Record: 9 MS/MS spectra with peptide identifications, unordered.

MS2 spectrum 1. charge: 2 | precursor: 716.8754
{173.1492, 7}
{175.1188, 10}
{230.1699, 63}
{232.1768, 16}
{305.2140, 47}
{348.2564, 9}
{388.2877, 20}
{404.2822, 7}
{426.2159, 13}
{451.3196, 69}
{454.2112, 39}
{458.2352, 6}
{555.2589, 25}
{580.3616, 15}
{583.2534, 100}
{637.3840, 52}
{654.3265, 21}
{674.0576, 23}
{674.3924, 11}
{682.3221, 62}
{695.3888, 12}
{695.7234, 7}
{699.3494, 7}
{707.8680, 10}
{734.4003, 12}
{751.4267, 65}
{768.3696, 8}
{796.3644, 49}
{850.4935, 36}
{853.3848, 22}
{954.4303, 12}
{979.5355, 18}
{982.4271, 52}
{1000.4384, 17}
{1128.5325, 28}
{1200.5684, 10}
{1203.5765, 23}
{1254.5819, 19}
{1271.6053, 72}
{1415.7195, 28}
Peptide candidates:
#1 [+304.2071]-C[+45.9877]EVNGEK[+304.2071] - 90%
Marked peaks:
  305.2140 tag ion
  426.2159 a1
  451.3196 y1
  454.2112 b1
  555.2589 a2
  580.3616 y2
  583.2534 b2
  637.3840 y3
  654.3265 a3
  682.3221 b3
  707.8680 precursor-H2O(2+)
  734.4003 y4-NH3
  751.4267 y4
  768.3696 a4
  796.3644 b4
  850.4935 y5
  853.3848 b5
  954.4303 a6
  979.5355 y6
  982.4271 b6

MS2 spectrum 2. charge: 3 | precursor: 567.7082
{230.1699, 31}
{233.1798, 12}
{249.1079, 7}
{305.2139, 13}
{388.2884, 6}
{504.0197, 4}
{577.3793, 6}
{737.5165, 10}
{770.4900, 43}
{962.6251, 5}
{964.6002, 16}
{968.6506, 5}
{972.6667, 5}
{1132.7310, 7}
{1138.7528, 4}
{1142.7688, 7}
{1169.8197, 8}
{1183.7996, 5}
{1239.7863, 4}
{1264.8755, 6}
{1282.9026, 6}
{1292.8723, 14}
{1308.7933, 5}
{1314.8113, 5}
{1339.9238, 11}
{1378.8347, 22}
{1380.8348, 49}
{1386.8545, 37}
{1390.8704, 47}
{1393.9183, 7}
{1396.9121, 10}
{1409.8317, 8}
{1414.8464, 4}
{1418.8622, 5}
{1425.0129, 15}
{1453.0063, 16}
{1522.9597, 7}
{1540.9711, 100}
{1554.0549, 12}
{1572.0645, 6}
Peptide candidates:
#1 (+304.21)-K(+304.21)K(+304.21)LGLTE - 98%
Marked peaks:
  249.1079 y2
  305.2139 tag ion
  737.5165 b1
  964.6002 y6
  1169.8197 b2
  1282.9026 b3
  1339.9238 b4
  1425.0129 a5
  1453.0063 b5
  1554.0549 b6

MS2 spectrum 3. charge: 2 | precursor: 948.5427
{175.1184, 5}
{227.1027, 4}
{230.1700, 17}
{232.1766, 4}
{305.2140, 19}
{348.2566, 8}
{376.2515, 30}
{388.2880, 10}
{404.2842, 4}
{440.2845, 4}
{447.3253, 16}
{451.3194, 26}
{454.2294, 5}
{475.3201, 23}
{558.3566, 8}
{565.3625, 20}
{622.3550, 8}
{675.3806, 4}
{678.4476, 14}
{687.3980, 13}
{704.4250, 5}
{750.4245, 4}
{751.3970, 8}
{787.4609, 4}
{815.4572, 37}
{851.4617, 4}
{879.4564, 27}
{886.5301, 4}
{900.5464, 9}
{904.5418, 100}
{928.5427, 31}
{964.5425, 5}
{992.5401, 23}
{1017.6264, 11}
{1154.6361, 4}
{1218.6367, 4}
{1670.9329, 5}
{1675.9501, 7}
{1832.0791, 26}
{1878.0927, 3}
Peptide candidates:
#1 (+304.21)-AVM(+15.99)EQIPEINK(+304.21) - 99%
Marked peaks:
  227.1027 PE internal
  305.2140 tag ion
  348.2566 a1
  376.2515 b1
  447.3253 a2
  451.3194 y1
  454.2294 PEIN internal
  475.3201 b2
  558.3566 b3-CH4SO
  565.3625 y2
  622.3550 b3
  678.4476 y3
  687.3980 b4-CH4SO
  751.3970 b4
  815.4572 b5-CH4SO
  851.4617 a5
  879.4564 b5
  886.5301 y5-H2O
  904.5418 y5
  928.5427 b6-CH4SO
  964.5425 a6
  992.5401 b6
  1017.6264 y6
  1154.6361 b8-CH4SO
  1218.6367 b8

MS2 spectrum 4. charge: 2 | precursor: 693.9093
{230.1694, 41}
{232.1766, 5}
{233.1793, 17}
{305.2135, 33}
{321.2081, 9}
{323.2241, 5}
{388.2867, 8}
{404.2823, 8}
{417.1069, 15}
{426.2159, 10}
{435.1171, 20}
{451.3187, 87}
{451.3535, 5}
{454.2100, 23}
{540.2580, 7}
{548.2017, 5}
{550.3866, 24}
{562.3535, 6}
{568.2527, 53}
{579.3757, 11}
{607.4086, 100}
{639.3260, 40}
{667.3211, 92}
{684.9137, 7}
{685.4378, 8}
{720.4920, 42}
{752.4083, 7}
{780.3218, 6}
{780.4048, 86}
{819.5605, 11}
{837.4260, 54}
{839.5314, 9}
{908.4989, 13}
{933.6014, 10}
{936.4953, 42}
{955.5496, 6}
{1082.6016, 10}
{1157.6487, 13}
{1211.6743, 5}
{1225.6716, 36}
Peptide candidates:
#1 [+304.2071]-C[+45.9877]NVIGVK[+304.2071] - 90%
Marked peaks:
  305.2135 tag ion
  426.2159 a1
  451.3187 y1
  454.2100 b1
  540.2580 a2
  550.3866 y2
  568.2527 b2
  607.4086 y3
  639.3260 a3
  667.3211 b3
  720.4920 y4
  752.4083 a4
  780.4048 b4
  819.5605 y5
  837.4260 b5
  908.4989 a6
  933.6014 y6
  936.4953 b6

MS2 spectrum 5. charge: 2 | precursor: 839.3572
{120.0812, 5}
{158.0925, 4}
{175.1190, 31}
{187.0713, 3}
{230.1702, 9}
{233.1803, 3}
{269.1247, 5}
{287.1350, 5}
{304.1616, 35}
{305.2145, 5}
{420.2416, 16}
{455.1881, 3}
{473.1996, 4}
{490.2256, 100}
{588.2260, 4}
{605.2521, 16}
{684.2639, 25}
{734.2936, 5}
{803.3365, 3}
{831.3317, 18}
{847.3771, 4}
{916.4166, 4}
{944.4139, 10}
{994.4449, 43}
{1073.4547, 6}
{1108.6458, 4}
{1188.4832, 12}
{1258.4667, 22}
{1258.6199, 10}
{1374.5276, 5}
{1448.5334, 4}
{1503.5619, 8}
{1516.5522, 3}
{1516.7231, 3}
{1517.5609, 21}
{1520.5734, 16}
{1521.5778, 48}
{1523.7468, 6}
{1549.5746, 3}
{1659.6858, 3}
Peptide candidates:
#1 [+304.2071]-DC[+45.9877]DFLEDGEER - 90%
Marked peaks:
  120.0812 F immonium
  158.0925 y1-NH3
  175.1190 y1
  187.0713 GE internal
  287.1350 y2-NH3
  304.1616 y2
  305.2145 tag ion
  420.2416 b1
  473.1996 y4-NH3
  490.2256 y4
  588.2260 y5-NH3
  605.2521 y5
  684.2639 b3
  734.2936 y6
  803.3365 a4
  831.3317 b4
  847.3771 y7
  916.4166 a5
  944.4139 b5
  994.4449 y8
  1073.4547 b6
  1188.4832 b7
  1258.4667 y10

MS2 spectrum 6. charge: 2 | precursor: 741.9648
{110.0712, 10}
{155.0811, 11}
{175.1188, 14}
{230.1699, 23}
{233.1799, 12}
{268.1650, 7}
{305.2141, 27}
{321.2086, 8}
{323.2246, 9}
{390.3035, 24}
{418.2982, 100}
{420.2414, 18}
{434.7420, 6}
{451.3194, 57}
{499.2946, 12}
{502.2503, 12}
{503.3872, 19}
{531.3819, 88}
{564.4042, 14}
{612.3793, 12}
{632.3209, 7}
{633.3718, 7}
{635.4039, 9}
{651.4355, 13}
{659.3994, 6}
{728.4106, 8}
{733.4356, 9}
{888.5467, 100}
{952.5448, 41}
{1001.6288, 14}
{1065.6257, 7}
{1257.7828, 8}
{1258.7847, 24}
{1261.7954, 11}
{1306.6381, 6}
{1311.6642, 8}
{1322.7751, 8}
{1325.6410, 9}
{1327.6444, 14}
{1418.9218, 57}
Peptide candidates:
#1 (+304.21)-LIPGM(+15.99)SIK(+304.21) - 99%
Marked peaks:
  155.0811 PG internal
  268.1650 IPG internal
  305.2141 tag ion
  390.3035 a1
  418.2982 b1
  451.3194 y1
  503.3872 a2
  531.3819 b2
  564.4042 y2
  651.4355 y3
  888.5467 y6-CH4SO
  952.5448 y6
  1001.6288 y7-CH4SO
  1065.6257 y7

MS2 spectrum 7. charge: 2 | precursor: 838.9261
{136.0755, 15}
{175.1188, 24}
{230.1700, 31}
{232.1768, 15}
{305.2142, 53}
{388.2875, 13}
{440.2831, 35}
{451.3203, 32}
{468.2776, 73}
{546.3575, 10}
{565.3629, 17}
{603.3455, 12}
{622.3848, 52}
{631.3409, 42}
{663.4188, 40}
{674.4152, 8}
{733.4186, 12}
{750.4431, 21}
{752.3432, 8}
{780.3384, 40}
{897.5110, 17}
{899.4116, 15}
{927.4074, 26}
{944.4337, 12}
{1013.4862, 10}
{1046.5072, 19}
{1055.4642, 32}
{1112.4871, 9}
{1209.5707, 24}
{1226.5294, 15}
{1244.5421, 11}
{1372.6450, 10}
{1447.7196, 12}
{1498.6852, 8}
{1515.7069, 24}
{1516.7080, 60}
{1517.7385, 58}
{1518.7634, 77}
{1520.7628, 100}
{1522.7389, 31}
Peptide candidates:
#1 [+304.2071]-YYC[+45.9877]FQGNK[+304.2071] - 90%
Marked peaks:
  136.0755 Y immonium
  305.2142 tag ion
  440.2831 a1
  451.3203 y1
  468.2776 b1
  565.3629 y2
  603.3455 a2
  622.3848 y3
  631.3409 b2
  733.4186 y4-NH3
  750.4431 y4
  752.3432 a3
  780.3384 b3
  897.5110 y5
  899.4116 a4
  927.4074 b4
  1046.5072 y6
  1055.4642 b5
  1112.4871 b6
  1209.5707 y7
  1226.5294 b7

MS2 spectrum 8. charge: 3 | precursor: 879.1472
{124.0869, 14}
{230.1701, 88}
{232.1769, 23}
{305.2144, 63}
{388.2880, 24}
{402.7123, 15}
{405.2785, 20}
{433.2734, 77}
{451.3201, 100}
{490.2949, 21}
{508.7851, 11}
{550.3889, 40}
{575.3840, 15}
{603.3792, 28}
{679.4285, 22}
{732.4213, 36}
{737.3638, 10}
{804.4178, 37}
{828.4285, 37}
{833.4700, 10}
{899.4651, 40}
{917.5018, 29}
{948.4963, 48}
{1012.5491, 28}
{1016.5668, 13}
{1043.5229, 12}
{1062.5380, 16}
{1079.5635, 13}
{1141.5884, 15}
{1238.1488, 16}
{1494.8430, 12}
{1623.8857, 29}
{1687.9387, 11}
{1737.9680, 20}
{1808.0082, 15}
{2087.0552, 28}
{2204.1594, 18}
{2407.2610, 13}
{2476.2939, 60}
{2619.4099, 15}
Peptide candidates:
#1 [+304.2071]-QGLETDNK[+304.2071]ELAC[+45.9877]EVK[+304.2071] - 90%
Marked peaks:
  305.2144 tag ion
  405.2785 a1
  433.2734 b1
  451.3201 y1
  490.2949 b2
  550.3889 y2
  575.3840 a3
  603.3792 b3
  679.4285 y3
  732.4213 b4
  828.4285 y4
  833.4700 b5
  899.4651 y5
  948.4963 b6
  1012.5491 y6
  1043.5229 b13(2+)
  1062.5380 b7
  1141.5884 y7
  1494.8430 b8
  1623.8857 b9
  1687.9387 y9
  1808.0082 b11

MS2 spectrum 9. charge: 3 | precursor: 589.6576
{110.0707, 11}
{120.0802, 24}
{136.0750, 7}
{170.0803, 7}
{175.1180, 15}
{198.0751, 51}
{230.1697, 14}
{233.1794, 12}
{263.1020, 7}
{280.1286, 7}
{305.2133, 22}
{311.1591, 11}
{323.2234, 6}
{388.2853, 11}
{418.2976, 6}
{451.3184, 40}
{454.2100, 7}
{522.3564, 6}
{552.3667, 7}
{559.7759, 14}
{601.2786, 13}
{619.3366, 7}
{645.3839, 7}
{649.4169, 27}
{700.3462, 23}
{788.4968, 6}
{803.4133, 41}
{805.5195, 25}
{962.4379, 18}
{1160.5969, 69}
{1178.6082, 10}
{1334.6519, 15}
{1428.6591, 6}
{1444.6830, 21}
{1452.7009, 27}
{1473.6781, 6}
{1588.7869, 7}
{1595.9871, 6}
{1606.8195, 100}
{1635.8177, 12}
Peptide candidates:
#1 [+304.2071]-C[+45.9877]FVFDRPTK[+304.2071] - 90%
Marked peaks:
  120.0802 F immonium
  305.2133 tag ion
  451.3184 y1
  454.2100 b1
  552.3667 y2
  559.7759 b6(2+)
  601.2786 b2
  649.4169 y3
  700.3462 b3
  788.4968 y4-NH3
  805.5195 y4
  962.4379 b5

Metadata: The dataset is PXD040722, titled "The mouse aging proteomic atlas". The biological material was derived from Mus musculus. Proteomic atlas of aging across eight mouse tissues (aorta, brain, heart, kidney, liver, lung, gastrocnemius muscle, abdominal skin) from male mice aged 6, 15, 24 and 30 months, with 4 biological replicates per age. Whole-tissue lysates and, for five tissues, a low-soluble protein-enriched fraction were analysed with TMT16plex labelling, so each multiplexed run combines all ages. Cleaved with trypsin. The peptides were measured on Orbitrap Fusion Lumos.